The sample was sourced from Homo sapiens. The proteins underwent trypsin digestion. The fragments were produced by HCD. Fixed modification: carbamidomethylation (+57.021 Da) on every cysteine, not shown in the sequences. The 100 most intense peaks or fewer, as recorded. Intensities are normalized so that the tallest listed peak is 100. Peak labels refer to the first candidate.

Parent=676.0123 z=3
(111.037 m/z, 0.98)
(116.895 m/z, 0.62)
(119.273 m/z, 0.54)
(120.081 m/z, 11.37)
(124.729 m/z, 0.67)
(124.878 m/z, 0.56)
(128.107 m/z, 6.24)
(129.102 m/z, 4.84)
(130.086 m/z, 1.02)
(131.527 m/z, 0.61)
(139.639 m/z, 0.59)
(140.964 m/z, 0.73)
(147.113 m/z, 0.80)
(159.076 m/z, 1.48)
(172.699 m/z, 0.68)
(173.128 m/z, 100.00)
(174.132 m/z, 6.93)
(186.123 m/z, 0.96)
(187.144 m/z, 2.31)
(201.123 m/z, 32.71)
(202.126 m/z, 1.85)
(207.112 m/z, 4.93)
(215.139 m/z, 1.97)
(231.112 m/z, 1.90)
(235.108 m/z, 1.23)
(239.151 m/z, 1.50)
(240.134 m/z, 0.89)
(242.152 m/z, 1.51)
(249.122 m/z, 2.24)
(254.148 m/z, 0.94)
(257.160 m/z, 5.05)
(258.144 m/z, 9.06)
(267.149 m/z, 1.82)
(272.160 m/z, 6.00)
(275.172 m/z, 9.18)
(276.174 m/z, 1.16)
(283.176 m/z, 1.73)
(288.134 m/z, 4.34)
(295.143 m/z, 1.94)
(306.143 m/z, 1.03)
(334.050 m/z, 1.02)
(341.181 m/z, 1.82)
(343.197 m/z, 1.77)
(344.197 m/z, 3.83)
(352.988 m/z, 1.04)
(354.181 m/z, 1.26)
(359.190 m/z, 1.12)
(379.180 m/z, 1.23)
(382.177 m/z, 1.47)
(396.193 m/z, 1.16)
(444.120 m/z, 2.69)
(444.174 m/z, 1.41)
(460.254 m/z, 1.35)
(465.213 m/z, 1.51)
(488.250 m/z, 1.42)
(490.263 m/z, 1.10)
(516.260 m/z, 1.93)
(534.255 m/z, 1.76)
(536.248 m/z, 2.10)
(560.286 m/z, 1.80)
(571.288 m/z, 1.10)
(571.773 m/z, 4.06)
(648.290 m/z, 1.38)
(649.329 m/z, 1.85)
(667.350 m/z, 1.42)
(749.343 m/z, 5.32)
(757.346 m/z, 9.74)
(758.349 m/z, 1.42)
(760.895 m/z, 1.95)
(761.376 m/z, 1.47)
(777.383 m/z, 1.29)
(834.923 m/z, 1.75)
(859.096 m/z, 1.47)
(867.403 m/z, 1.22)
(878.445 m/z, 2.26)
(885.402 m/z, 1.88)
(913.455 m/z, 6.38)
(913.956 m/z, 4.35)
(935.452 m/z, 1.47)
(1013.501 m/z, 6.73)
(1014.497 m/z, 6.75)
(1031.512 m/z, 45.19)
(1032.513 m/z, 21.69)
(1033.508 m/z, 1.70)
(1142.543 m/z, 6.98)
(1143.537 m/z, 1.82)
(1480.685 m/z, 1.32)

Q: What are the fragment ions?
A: 147.113 -> y1+ +K | 275.172 -> y2+ +Q | 534.255 -> y5+ +GSD | 648.290 -> y6+ +N | 749.343 -> y7+ +T | 1031.512 -> y10+ +PGK | 516.260 -> y10++ | 760.895 -> y14++ | 913.455 -> y17++ +ASF | 201.123 -> b2+ +SI | 272.160 -> b3+ +A | 359.190 -> b4+ +S | 129.102 -> y1-H2O+ | 130.086 -> y1-NH3+ | 257.160 -> y2-H2O+ | 258.144 -> y2-NH3+ | 1013.501 -> y10-H2O+ | 1014.497 -> y10-NH3+ | 1142.543 -> y11-NH3+ | 571.288 -> y11-H2O++ | 571.773 -> y11-NH3++ | 254.148 -> b3-H2O+ | 341.181 -> b4-H2O+ | 488.250 -> b5-H2O+ | 173.128 -> a2+ | 159.076 -> internal-AS | 186.123 -> internal-GK | 187.144 -> internal-TL-CO | 207.112 -> internal-SF-CO | 215.139 -> internal-TL | 231.112 -> internal-FT-H2O | 235.108 -> internal-SF | 242.152 -> internal-LQ | 249.122 -> internal-FT | 267.149 -> internal-FF-CO | 283.176 -> internal-PGK | 288.134 -> internal-ASF-H2O | 295.143 -> internal-FF | 306.143 -> internal-ASF | 343.197 -> internal-TLQ | 382.177 -> internal-SFF | 396.193 -> internal-FFT | 490.263 -> internal-FTLQ | 120.081 -> Imm-F | 174.132 -> a2+ M+1 | 202.126 -> b2+ M+1 | 276.174 -> y2+ M+1 | 913.956 -> y17++ M+1 | 1032.513 -> y10+ M+1 | 1033.508 -> y10+ M+2 | 1143.537 -> y11-NH3+ M+1

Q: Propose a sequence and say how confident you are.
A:
#1 SIASFFTLQPGKTNGSDQK (prob. 0.99)

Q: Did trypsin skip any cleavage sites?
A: Yes, 1; the enzyme did not cut after K12.